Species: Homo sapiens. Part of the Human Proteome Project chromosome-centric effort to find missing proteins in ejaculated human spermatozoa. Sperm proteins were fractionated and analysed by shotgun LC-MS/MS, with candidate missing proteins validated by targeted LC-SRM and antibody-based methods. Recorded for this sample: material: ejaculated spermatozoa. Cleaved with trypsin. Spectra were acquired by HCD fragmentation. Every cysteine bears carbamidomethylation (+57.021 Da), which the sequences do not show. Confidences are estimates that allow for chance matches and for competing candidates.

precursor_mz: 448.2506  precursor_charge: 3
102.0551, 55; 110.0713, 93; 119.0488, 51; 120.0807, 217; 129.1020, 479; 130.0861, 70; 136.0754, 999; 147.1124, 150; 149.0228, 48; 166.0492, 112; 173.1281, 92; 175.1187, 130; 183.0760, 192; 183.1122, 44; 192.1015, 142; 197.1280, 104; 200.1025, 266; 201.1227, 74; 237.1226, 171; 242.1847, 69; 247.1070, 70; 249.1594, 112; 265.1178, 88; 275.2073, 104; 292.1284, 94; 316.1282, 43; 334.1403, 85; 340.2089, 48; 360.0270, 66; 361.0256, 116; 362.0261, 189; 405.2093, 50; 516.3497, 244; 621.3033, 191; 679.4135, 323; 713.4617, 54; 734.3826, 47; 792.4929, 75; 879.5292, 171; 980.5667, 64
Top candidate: AQYTSIYGALKK [99%]
Modifications: none; Elemental formula: C62H99N15O18; Error: +0.5 ppm; Protein's organism: Homo sapiens; Precursor neutral mass: 1341.730 Da
Marked peaks:
imm(Y): 136.0754
y_1-H2O: 129.1020
y_6: 679.4135
b_2: 200.1025
y_5: 516.3497
b_2-NH3: 183.0760
int(YT-CO): 237.1226
y_8: 879.5292
y_1: 147.1124
y_2: 275.2073
int(QY): 292.1284
int(SI-CO): 173.1281
int(YT): 265.1178
y_7: 792.4929
int(SI): 201.1227
int(YT-H2O): 247.1070
y_1-NH3: 130.0861
int(LK): 242.1847
y_9: 980.5667
int(IYGA): 405.2093
y_6++: 340.2089
int(SI-H2O): 183.1122